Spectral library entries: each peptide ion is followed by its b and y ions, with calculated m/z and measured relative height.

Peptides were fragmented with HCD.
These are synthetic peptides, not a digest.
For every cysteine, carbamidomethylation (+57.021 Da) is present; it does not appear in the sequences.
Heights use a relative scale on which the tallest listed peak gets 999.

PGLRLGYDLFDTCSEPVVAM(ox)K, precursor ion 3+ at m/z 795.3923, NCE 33
147.1128,125 y1
155.0815,96 b2
268.1656,57 b3
294.1482,238 y2
330.6911,100 y6++
365.1853,473 y3
424.2667,114 b4
436.7349,800 b8++
464.2537,349 y4
493.2769,213 b9++
518.7437,39 y9++
537.3508,40 b5
563.3221,51 y5
566.8111,59 b10++
569.2676,35 y10++
594.3722,47 b6
624.3246,475 b11++
660.3749,855 y6
674.8484,121 b12++
754.8638,37 b13++
757.4355,104 b7
789.4175,96 y7
872.4625,999 b8
876.4495,353 y8
911.4274,49 b16++
985.5466,582 b9
1036.4802,149 y9
1132.6150,229 b10
1137.5278,95 y10
1247.6418,333 b11
1252.5548,111 y11
1348.6896,90 b12

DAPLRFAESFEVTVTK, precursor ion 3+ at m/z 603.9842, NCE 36
147.1128,428 y1
187.0713,317 b2
248.1605,999 y2
284.1241,34 b3
347.2289,302 y3
448.2766,624 y4
547.3450,554 y5
553.3093,35 b5
676.3876,618 y6
700.3777,35 b6
763.9143,139 y13++
771.4148,116 b7
812.4407,521 y14++
823.4560,199 y7
900.4574,170 b8
910.4880,228 y8
987.4894,145 b9
1039.5306,37 y9

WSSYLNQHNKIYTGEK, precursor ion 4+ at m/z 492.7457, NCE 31
147.1128,999 y1
274.1186,252 b2
276.1554,463 y2
333.1768,278 y3
361.1506,104 b3
434.2245,482 y4
444.5616,57 y11+++
482.2563,179 y12+++
536.6107,168 y13+++
545.2880,388 y9++
565.6214,137 y14+++
594.6321,78 y15+++
597.2878,769 y5
607.9567,78 b15+++
609.3173,146 y10++
666.3387,751 y11++
686.3439,60 b11++
722.8808,695 y12++
804.4125,422 y13++
838.4669,93 y7
847.9285,89 y14++
952.5098,146 y8
1089.5687,73 y9

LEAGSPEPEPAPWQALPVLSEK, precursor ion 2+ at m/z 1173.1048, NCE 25
147.1128,25 y1
243.1339,59 b2
276.1554,48 y2
314.1711,28 b3
363.1874,274 y3
371.1925,11 b4
458.2245,194 b5
476.2715,185 y4
555.2773,41 b6
575.3399,18 y5
634.3559,14 y11++
672.3926,999 y6
684.3199,426 b7
718.4008,99 y13++
781.3727,30 b8
785.4767,157 y7
831.4485,306 y15++
856.5139,120 y8
895.9698,10 y16++
910.4153,260 b9
944.4962,891 y17++
984.5724,56 y9
988.0122,122 y18++
1016.5229,86 y19++
1052.0415,129 y20++
1078.5051,182 b11
1170.6517,14 y10
1175.5579,8 b12
1267.7045,335 y11
1338.7416,21 y12
1361.6372,30 b13
1435.7944,368 y13
1489.6958,20 b14
1560.7329,33 b15
1564.8369,19 y14
1661.8898,344 y15
1673.8170,129 b16
1790.9324,17 y16
1869.9381,17 b18
1887.9851,83 y17
1983.0222,14 b19

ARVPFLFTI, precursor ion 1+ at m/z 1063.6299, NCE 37
228.1455,999 b2
233.1496,93 y2
327.2139,306 b3
571.3351,96 b5
684.4191,85 b6
737.4232,87 y6
831.4875,102 b7
932.5353,60 b8

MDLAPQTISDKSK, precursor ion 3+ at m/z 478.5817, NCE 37
147.1128,132 y1
234.1448,361 y2
247.0747,704 b2
282.6530,13 y5++
339.1951,9 y6++
360.1588,456 b3
362.2398,439 y3
431.1959,270 b4
453.7482,40 y8++
477.2667,192 y4
502.2746,573 y9++
528.2487,67 b5
537.7931,72 y10++
564.2988,999 y5
656.3073,14 b6
677.3828,376 y6
778.4305,828 y7
906.4891,217 y8
1003.5419,330 y9
1074.5790,44 y10

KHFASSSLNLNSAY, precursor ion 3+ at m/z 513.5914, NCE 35
182.0812,999 y1
242.6370,4 b4++
253.1183,182 y2
266.1612,41 b2
329.6690,6 b6++
340.1503,6 y3
373.1850,17 b7++
413.2296,38 b3
429.7271,22 b8++
486.7485,141 b9++
543.2905,60 b10++
571.2987,19 b5
600.3120,33 b11++
643.8280,25 b12++
745.3628,26 b7
858.4468,24 b8
972.4897,61 b9
1085.5739,23 b10

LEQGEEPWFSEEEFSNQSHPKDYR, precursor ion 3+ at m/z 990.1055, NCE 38
175.1190,129 y1
243.1339,151 b2
338.1823,999 y2
428.2140,31 b4
453.2092,115 y3
557.2566,34 b5
581.3042,39 y4
678.3569,680 y5
689.8286,21 y11++
815.4158,129 y6
902.4479,139 y7
1030.5065,43 y8
1142.0087,28 y18++
1144.5494,67 y9
1231.5814,92 y10
1378.6498,77 y11
1507.6924,52 y12
1636.7350,37 y13
1852.8097,27 y15

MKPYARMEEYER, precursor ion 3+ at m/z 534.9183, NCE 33
175.1190,47 y1
260.1427,29 b2
467.2249,17 y3
506.7295,4 y7++
542.2480,23 y8++
591.2960,2 b5
596.2675,13 y4
623.7797,64 y9++
672.3061,999 y10++
725.3101,4 y5
736.3536,34 y11++
856.3505,8 y6

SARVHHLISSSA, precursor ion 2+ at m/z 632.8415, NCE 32
159.0764,25 b2
177.0870,49 y2
344.6855,684 b6++
351.1510,35 y4
401.2275,999 b7++
457.7696,482 b8++
501.2856,109 b9++
544.8016,30 b10++
551.3049,306 b5
688.3638,234 b6
714.3781,30 y7
801.4478,156 b7
914.5319,117 b8

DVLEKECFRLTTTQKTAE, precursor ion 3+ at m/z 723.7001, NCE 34
148.0604,468 y1
215.1026,999 b2
219.0975,226 y2
320.1452,73 y3
328.1867,324 b3
448.2402,159 y4
457.2293,80 b4
576.2988,37 y5
645.8292,47 b10++
677.3464,46 y6
696.3530,85 b11++
714.3668,130 b6
728.3666,55 y12++
792.8879,106 y13++
797.4007,45 b13++
856.9354,171 y14++
861.4300,138 b14++
921.4567,126 y15++
925.4775,66 b15++
977.9988,92 y16++

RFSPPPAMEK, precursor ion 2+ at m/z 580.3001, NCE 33
147.1128,687 y1
276.1554,386 y2
293.1608,428 b5++
304.1768,50 b2
341.6872,222 b6++
377.2057,242 b7++
385.1993,15 y7++
391.2088,235 b3
407.1959,303 y3
442.7260,76 b8++
478.2330,42 y4
488.2616,99 b4
507.2473,27 b9++
575.2858,162 y5
585.3143,103 b5
672.3385,130 y6
682.3671,23 b6
753.4042,999 b7
769.3913,187 y7
884.4447,628 b8
1003.4918,35 y9
1013.4873,514 b9

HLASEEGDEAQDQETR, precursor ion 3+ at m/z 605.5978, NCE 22
175.1190,128 y1
251.1503,36 b2
267.1375,35 y4++
276.1666,211 y2
322.1874,57 b3
324.6510,55 y5++
334.1559,116 b6++
362.6667,77 b7++
388.6803,249 y6++
405.2092,221 y3
409.2194,43 b4
420.1801,194 b8++
424.1989,354 y7++
484.7014,610 b9++
488.7202,87 y8++
520.2200,537 b10++
533.2678,309 y4
538.2620,256 b5
574.7444,40 y10++
584.2493,118 b11++
641.7628,79 b12++
648.2947,999 y5
667.3046,362 b6
724.3260,257 b7
770.3134,33 b14++
776.3533,866 y6
839.3530,459 b8
839.3635,459 y15++
847.3904,402 y7
968.3956,647 b9
976.4330,70 y8
1039.4327,253 b10